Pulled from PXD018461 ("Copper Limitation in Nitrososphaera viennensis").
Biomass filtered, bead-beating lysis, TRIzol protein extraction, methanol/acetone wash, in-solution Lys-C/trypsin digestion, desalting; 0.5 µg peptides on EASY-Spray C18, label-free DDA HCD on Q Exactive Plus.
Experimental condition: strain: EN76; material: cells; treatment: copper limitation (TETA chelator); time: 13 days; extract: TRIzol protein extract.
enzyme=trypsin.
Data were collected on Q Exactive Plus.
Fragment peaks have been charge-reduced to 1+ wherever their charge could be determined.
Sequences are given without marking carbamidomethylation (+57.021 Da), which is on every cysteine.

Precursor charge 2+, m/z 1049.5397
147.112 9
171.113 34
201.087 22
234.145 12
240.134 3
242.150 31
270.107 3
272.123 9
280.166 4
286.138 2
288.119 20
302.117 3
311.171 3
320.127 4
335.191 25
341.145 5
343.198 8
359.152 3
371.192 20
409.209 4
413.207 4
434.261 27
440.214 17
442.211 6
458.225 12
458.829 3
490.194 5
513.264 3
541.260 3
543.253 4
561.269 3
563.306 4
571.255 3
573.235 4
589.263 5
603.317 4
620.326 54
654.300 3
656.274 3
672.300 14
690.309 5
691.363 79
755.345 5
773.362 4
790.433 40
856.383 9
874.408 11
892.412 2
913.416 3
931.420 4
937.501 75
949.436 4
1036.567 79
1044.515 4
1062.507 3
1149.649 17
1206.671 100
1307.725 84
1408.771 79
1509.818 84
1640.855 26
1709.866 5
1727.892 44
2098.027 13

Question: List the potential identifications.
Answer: VAAESMTTTGIVFVAGEVTSK - 99%

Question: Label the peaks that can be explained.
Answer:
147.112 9 y1
171.113 34 b2
201.087 22 int. AE
234.145 12 y2
240.134 3 unassigned
242.150 31 b3
270.107 3 int. AES-18
272.123 9 int. AAE
280.166 4 unassigned
286.138 2 int. GEV
288.119 20 int. AES
302.117 3 int. SMT-18
311.171 3 unassigned
320.127 4 int. SMT
335.191 25 y3
341.145 5 unassigned
343.198 8 a4
359.152 3 unassigned
371.192 20 b4
409.209 4 unassigned
413.207 4 unassigned
434.261 27 y4
440.214 17 b5-18
442.211 6 unassigned
458.225 12 b5
458.829 3 unassigned
490.194 5 unassigned
513.264 3 unassigned
541.260 3 unassigned
543.253 4 unassigned
561.269 3 a6
563.306 4 y5
571.255 3 b6-18
573.235 4 unassigned
589.263 5 b6
603.317 4 unassigned
620.326 54 y6
654.300 3 unassigned
656.274 3 unassigned
672.300 14 b7-18
690.309 5 b7
691.363 79 y7
755.345 5 unassigned
773.362 4 unassigned
790.433 40 y8
856.383 9 unassigned
874.408 11 b9-18
892.412 2 b9
913.416 3 unassigned
931.420 4 b10-18
937.501 75 y9
949.436 4 b10
1036.567 79 y10
1044.515 4 b11-18
1062.507 3 b11
1149.649 17 y11
1206.671 100 y12
1307.725 84 y13
1408.771 79 y14
1509.818 84 y15
1640.855 26 y16
1709.866 5 y17-18
1727.892 44 y17
2098.027 13 unassigned

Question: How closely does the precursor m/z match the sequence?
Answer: Error -0.7 ppm vs. calculated m/z 1049.5405.